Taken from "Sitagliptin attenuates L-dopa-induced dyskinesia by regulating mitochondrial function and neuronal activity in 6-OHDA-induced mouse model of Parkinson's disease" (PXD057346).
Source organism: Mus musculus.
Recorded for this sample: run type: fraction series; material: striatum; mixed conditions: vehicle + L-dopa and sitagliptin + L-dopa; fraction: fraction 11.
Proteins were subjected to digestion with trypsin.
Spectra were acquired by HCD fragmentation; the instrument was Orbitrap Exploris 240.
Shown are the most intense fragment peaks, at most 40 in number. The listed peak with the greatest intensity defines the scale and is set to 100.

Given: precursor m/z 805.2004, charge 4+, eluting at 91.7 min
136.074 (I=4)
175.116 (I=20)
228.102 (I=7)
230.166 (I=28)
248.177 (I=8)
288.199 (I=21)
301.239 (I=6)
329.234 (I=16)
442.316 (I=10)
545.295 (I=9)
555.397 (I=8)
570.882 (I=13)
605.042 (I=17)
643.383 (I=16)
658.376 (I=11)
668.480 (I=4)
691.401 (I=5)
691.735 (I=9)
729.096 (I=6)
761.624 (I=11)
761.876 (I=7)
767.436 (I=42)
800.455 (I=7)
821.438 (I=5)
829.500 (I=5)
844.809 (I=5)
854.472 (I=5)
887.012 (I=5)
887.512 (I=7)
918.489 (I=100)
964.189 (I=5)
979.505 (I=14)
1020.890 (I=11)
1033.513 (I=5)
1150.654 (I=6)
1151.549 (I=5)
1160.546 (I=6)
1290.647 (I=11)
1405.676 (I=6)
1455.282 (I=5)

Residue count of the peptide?
A total of 22 residues.

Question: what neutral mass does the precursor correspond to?
3216.772 Da, from (m/z − 1.00728) × 4.

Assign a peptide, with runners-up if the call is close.
[+229.1629]-VLLLK[+229.1629]DAK[+229.1629]EDDSGLDPYIQELR 99%

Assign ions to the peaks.
y1 +R 175.116; y2 +L 288.199; y4 +QE 545.295; y5 +I 658.376; y6 +Y 821.438; y7 +P 918.489; y8 +D 1033.513; y11 +SGL 1290.647; y12 +D 1405.676; b1 +[+229.1629]-V 329.234; b2 +L 442.316; b3 +L 555.397; b4 +L 668.480; b6++ +K[+229.1629]D 570.882; b10+++ 605.042; b11+++ +D 643.383; b13+++ +SG 691.401; b14+++ +L 729.096; b15++ +D 1150.654; b15+++ 767.436; a1 301.239; Imm-Y 136.074; tag ion 230.166; b13+++ M+1 691.735